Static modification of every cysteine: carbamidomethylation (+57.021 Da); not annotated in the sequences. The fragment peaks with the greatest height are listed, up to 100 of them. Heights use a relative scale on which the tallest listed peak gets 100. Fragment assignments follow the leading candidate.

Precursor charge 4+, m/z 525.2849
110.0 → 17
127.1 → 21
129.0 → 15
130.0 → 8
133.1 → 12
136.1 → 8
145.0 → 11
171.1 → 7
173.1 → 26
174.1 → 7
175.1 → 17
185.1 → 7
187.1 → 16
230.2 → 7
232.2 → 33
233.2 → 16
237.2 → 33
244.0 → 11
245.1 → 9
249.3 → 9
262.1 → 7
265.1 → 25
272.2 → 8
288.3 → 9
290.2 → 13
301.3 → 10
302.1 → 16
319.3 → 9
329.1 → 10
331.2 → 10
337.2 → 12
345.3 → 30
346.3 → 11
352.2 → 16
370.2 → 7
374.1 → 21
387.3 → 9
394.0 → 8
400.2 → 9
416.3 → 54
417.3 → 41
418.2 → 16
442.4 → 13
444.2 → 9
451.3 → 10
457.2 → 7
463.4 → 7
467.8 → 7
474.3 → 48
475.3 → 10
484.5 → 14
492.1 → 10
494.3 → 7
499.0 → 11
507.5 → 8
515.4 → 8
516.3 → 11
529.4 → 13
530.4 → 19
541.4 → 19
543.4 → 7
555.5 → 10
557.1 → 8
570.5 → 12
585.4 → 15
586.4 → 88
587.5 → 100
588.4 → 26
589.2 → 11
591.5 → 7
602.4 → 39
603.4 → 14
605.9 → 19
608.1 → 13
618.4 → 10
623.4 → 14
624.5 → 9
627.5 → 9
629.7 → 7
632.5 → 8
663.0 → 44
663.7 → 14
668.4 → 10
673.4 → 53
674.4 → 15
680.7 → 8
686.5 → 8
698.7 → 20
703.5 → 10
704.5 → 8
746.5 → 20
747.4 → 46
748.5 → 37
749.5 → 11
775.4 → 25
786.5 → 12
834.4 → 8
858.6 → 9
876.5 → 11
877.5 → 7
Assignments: 587.5 -> y11(2+); 474.3 -> y4; 663.0 -> b12(2+); 602.4 -> y5; 541.4 -> b10(2+); 605.9 -> b11(2+); 110.0 -> Imm-H; 175.1 -> y1; 187.1 -> a2; 352.2 -> b3; 603.4 -> y5 M+1; 703.5 -> y6; 475.3 -> y4 M+1; 492.1 -> b9(2+); 451.3 -> b4; 387.3 -> y3; 288.3 -> y2; 457.2 -> y4-NH3; 463.4 -> b8(2+); 370.2 -> y3-NH3
Likeliest peptide: TLHVVTHHGVENATQSVLR (high)
Modified residues: none; Chemical formula: C90H148N30O28; Monoisotopic mass: 2097.1079 Da; Error: +1.2 ppm; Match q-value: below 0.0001; Protein's organism: Toxoplasma gondii; Measured neutral mass: 2097.110 Da; Order not fixed by the main ion series: T1-H3, V5-H8

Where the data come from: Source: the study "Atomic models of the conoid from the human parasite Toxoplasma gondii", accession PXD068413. Origin (species): Toxoplasma gondii. Cleaved with trypsin. The peptides were measured on Orbitrap Eclipse. Fragment masses are of low resolution, good to about 0.5 m/z.